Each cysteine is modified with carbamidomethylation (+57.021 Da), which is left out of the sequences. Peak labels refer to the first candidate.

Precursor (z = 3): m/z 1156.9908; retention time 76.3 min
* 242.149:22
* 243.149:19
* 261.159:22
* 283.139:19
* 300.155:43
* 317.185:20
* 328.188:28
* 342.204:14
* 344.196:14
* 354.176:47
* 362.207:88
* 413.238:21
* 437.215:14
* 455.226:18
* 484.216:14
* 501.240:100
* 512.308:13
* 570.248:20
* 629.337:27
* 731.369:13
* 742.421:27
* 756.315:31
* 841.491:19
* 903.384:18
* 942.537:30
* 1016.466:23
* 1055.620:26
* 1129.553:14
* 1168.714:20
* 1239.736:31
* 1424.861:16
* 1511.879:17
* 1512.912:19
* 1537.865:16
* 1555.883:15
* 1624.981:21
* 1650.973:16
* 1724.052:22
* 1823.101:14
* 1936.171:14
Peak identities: none
Proposed sequence: unassigned

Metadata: The enzyme used for digestion was trypsin. The experiment used HCD for fragmentation.